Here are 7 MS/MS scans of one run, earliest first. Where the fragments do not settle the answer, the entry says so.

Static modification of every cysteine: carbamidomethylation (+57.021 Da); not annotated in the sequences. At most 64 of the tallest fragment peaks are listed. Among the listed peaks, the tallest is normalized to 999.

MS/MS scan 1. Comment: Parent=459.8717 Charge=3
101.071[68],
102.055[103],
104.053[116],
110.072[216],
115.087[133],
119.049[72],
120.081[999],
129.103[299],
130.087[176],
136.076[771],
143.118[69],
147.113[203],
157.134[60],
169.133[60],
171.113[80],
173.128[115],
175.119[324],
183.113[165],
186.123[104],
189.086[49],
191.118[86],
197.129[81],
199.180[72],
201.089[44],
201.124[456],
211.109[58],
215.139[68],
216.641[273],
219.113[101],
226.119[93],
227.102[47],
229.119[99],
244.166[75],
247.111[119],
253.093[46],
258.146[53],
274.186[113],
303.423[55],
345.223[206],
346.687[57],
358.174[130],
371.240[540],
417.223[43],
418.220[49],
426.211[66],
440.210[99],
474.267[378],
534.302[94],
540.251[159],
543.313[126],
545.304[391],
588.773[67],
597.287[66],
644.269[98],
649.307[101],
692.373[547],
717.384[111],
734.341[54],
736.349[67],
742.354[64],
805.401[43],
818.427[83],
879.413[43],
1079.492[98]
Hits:
1) YDHLDPTEMEK: low
Peak identities: imm E at 102.055, imm M at 104.053, imm H at 110.072, y1-H2O at 129.103, y1-NH3 at 130.087, imm Y at 136.076, y1 at 147.113, y2-H2O at 258.146, b5 at 644.269, y6 at 734.341
Probable second peptide in the scan: MDERPIHAEPQYPVR [z=4] - y1 at 175.119, y2 at 274.186, y3 at 371.240, y4 at 534.302, b6 at 742.354, b7 at 879.413, b9 at 1079.492

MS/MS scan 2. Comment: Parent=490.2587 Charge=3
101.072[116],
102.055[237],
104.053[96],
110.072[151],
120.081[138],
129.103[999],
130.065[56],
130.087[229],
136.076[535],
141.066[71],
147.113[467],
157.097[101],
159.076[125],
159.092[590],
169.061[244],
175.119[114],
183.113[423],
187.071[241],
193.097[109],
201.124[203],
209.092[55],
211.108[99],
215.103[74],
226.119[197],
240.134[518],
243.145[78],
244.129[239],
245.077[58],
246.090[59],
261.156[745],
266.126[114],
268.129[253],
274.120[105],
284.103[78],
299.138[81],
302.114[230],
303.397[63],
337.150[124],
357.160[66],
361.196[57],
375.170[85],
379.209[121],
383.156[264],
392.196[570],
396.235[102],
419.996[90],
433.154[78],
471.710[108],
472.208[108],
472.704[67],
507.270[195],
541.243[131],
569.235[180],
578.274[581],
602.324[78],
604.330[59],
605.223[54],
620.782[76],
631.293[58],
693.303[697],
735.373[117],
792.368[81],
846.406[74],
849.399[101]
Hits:
1) HQLQVQMENTLK: high
Error: +2.6 ppm; Bonds covered: 6 of 11; Protein: Early endosome antigen 1 (EEA1, Q15075)
Peak identities: imm Q at 101.072, imm E at 102.055, imm M at 104.053, imm H at 110.072, y1-H2O at 129.103, y1-NH3 at 130.087, y1 at 147.113, b2 at 266.126, b3-H2O at 361.196, b3 at 379.209, b4 at 507.270, y10(2+) at 602.324, y5 at 604.330, y6 at 735.373, y7-NH3 at 846.406
Probable second peptide in the scan: EGVDWMNK [z=2] - b2 at 187.071, y2 at 261.156, y3 at 392.196, y4 at 578.274, y5 at 693.303, y6 at 792.368, y7 at 849.399

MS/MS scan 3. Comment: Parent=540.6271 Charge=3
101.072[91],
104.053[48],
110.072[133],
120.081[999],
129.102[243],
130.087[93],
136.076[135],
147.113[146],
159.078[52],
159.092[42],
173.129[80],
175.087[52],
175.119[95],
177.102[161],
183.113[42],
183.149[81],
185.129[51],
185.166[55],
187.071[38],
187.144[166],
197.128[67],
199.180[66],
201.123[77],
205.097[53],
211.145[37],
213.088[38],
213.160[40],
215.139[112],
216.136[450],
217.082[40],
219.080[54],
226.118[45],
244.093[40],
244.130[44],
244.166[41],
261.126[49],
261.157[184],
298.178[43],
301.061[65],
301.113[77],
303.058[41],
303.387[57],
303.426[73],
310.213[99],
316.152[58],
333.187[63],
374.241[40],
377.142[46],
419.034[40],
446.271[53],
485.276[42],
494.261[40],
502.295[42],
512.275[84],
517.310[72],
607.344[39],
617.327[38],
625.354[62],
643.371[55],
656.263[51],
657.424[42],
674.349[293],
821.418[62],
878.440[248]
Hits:
1) LTIVDTVGFGDQINK: very high
Error: +1.7 ppm; Bonds covered: 10 of 14; Protein: Septin-11 (SEPTIN11, Q9NVA2)
Peak identities: imm Q at 101.072, imm F at 120.081, y1-H2O at 129.102, y1-NH3 at 130.087, y1 at 147.113, int(TV-CO) at 173.129, int(GF-CO) at 177.102, int(TV-H2O) at 183.113, int(IV-CO) at 185.166, a2 at 187.144, b2-H2O at 197.128, int(TV) at 201.123, int(GF) at 205.097, int(IV) at 213.160, b2 at 215.139, int(DT) at 217.082, int(DQ) at 244.093, y2-NH3 at 244.130, y2 at 261.157, int(GDQ) at 301.113, b3-H2O at 310.213, int(VDT) at 316.152, y3 at 374.241, y4-NH3 at 485.276, y4 at 502.295, y5 at 617.327, b6-H2O at 625.354, b6 at 643.371, y6 at 674.349, y7 at 821.418, y8 at 878.440

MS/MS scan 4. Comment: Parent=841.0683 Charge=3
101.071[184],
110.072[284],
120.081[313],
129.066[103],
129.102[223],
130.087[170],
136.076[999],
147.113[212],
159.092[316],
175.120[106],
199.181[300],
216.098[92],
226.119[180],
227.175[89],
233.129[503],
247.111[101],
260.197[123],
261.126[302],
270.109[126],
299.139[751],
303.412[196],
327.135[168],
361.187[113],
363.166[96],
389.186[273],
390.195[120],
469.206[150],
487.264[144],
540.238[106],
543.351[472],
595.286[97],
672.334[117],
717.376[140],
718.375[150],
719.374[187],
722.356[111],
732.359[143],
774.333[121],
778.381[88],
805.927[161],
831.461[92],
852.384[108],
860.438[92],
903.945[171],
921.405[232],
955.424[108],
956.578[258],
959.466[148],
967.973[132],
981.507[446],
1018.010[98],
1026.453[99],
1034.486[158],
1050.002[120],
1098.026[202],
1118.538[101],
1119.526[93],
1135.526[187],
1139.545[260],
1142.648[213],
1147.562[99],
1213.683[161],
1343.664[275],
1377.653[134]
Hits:
1) YYPYQSFQTPQHPSFLFQDK: high
Error: +3.2 ppm; Bonds covered: 8 of 19; Protein: Galectin-3-binding protein (LGALS3BP, Q08380)
Peak identities: imm Q at 101.071, imm H at 110.072, imm F at 120.081, y1-H2O at 129.102, y1-NH3 at 130.087, imm Y at 136.076, y1 at 147.113, a2 at 299.139, b2 at 327.135, int(QSF) at 363.166, y3 at 390.195, y11(2+) at 672.334, y18(3+) at 732.359, y13-NH3(2+) at 778.381, y14(2+) at 860.438, y15(2+) at 903.945, y16-NH3(2+) at 959.466, y16(2+) at 967.973, y8 at 981.507, y18(2+) at 1098.026, y11 at 1343.664
Probable second peptide in the scan: APGDQAWTQALPSVIK [z=2] - b3 at 226.119, y2 at 260.197, b5 at 469.206, b6 at 540.238, y5 at 543.351, b9 at 955.424, y9 at 956.578, b11 at 1139.545

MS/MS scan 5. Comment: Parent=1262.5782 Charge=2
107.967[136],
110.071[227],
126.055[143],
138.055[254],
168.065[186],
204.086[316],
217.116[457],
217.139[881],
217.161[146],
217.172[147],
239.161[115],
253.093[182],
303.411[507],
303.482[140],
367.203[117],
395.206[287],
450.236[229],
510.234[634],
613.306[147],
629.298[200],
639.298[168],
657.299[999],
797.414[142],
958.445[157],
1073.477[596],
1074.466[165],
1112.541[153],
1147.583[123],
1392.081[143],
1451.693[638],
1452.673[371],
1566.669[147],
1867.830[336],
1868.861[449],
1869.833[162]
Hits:
1) GSIHDFPGFDPNQDAEALYTAMK: high
Error: +1.7 ppm; Bonds covered: 9 of 22; Protein: Annexin A6 (ANXA6, P08133)
Peak identities: imm H at 110.071, int(HD) at 253.093, b4 at 395.206, y4 at 450.236, b5 at 510.234, y5 at 613.306, b6-H2O at 639.298, b6 at 657.299, y7 at 797.414, b9 at 958.445, b10 at 1073.477, y10 at 1112.541, y13 at 1451.693, y17 at 1867.830

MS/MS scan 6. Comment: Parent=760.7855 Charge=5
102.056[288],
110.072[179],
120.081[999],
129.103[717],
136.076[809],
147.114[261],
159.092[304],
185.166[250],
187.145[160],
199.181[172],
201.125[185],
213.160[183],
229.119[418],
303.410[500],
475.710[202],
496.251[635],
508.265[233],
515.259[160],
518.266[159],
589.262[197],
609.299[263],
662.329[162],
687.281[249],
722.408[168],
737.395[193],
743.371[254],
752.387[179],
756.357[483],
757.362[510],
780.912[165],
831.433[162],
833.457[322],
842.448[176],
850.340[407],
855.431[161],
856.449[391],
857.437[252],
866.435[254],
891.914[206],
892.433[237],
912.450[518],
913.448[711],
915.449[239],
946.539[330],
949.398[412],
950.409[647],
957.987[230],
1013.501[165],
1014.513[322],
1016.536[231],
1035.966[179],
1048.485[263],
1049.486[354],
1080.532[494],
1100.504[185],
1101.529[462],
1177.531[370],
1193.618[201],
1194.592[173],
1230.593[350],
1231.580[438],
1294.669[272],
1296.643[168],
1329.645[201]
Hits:
1) FTKPELDACDVPEKYPQLFQVTLDVELQPHDK: high
Error: +2.5 ppm; Bonds covered: 9 of 31; Protein: Auxilin (DNAJC6, O75061)
Peak identities: imm E at 102.056, imm H at 110.072, imm F at 120.081, y1-H2O at 129.103, imm Y at 136.076, y1 at 147.114, y4 at 496.251, b10(2+) at 589.262, y6 at 737.395, int(PEKYPQ) at 743.371, y13-H2O(2+) at 752.387, b7 at 831.433, y7 at 866.435, y9 at 1080.532, b10 at 1177.531, y10 at 1193.618, y11 at 1294.669

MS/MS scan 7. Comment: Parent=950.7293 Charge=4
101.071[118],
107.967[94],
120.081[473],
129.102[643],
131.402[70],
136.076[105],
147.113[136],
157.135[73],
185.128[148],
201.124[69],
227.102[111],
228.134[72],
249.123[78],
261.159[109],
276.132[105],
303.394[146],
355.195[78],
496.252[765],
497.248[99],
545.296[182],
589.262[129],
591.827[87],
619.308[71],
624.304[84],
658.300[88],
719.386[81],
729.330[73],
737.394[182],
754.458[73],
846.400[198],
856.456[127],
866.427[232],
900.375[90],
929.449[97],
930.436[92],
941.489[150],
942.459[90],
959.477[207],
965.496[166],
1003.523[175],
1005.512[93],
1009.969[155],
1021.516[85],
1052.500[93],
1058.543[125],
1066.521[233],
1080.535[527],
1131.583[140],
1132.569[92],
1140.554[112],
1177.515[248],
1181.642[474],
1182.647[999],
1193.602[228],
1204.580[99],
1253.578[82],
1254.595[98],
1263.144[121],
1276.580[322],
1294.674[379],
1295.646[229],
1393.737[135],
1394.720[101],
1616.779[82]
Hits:
1) FTKPELDACDVPEKYPQLFQVTLDVELQPHDK: high
Error: +1.7 ppm; Bonds covered: 15 of 31; Protein: Auxilin (DNAJC6, O75061)
Peak identities: imm Q at 101.071, imm F at 120.081, y1-H2O at 129.102, imm Y at 136.076, y1 at 147.113, int(VT) at 201.124, int(PE) at 227.102, int(QV) at 228.134, b2 at 249.123, int(LF) at 261.159, int(FQ) at 276.132, int(KPE) at 355.195, y4 at 496.252, b10(2+) at 589.262, y5 at 624.304, y6-H2O at 719.386, y6 at 737.394, y7 at 866.427, y8 at 965.496, b17(2+) at 1009.969, b18(2+) at 1066.521, y9 at 1080.535, b10 at 1177.515, y10 at 1193.602, b11 at 1276.580, y11 at 1294.674, b22-NH3(2+) at 1295.646, y12 at 1393.737

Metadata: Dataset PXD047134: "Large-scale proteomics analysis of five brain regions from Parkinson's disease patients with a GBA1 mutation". organism=Homo sapiens. Recorded for this sample: material: brain tissue; clinical group: idiopathic Parkinson's disease. Digestion: trypsin. Setup: Q Exactive HF, HCD.